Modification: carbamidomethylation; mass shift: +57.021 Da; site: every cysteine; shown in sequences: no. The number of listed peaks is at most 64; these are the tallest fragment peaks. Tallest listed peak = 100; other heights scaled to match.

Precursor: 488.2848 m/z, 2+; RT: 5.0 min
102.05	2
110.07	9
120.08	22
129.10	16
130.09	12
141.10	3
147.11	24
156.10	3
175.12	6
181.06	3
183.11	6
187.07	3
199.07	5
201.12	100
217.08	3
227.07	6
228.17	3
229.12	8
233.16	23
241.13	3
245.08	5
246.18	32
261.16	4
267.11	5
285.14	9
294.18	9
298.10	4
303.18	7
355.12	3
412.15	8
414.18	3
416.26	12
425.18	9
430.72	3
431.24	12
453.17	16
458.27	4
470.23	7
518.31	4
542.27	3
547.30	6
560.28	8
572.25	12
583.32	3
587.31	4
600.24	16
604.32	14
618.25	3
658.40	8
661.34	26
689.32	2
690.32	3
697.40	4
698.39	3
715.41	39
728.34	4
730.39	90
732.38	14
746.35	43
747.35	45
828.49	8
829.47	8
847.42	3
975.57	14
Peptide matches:
1) FITRPDVK: confident
Mods: none
Calculated mass: 974.5549 Da
Precursor mass error: +0.1 ppm
Backbone bonds with an ion: 5 of 7
Observed mass: 974.555 Da
Order not fixed by the main ion series: T3-R4, P5-D6
Labelled peaks: 147.11: y1, 246.18: y2, 715.41: y6, 828.49: y7, 261.16: b2, 518.31: b4, 730.39: b6, 129.10: y1-H2O, 130.09: y1-NH3, 228.17: y2-H2O, 697.40: y6-H2O, 698.39: y6-NH3, 233.16: a2, 470.23: TRPD internal, 120.08: immonium F

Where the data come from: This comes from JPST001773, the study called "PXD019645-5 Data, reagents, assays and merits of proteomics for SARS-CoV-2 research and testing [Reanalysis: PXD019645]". Cleaved with trypsin. The measurements were made on Orbitrap Fusion Lumos.